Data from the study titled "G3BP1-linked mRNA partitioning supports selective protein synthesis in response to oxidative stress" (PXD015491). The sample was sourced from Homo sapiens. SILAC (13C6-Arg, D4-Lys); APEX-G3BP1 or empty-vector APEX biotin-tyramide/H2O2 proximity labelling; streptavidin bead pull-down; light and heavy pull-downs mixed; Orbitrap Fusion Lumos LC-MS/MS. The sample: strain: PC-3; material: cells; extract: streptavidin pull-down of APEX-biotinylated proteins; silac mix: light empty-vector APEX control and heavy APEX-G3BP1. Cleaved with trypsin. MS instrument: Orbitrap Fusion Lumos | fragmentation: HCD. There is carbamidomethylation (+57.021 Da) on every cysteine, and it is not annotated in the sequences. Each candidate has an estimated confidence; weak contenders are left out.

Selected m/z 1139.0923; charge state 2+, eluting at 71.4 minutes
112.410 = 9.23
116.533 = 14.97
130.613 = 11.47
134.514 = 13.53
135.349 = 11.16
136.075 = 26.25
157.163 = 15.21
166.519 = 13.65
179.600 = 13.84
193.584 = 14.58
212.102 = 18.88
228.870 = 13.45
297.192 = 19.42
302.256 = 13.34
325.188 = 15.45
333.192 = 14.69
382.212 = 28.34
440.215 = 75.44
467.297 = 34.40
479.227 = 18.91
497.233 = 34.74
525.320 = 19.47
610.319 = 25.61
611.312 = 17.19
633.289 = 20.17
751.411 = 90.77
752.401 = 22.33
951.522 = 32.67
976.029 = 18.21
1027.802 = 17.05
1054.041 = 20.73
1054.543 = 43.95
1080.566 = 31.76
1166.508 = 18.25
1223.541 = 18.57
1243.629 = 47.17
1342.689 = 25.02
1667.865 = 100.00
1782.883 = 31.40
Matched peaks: 136.075 = imm. Y; 212.102 = GPG internal; 297.192 = a4; 325.188 = b4; 382.212 = b5; 440.215 = PGGLD internal; 525.320 = y4; 610.319 = b7; 751.411 = y6; 951.522 = y8; 1054.041 = y19++; 1054.543 = y19++ 13C; 1080.566 = y9; 1243.629 = y10; 1342.689 = y11; 1667.865 = y14; 1782.883 = y15
Peptide: LGPGGLDPVEVYESLPEELQK[Label:13C(6)15N(2)] - 99%
Modified residues: a heavy SILAC label on K21
Elemental formula: C96[13C]6H161N21[15N]2O35
Precursor mass error: +1.5 ppm
Backbone bonds with an ion: 11 of 20
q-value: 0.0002
Source protein: Hsp90 co-chaperone Cdc37 (CDC37, Q16543)
Position in protein: 287-307
Taxon: Homo sapiens
Measured neutral mass: 2276.170 Da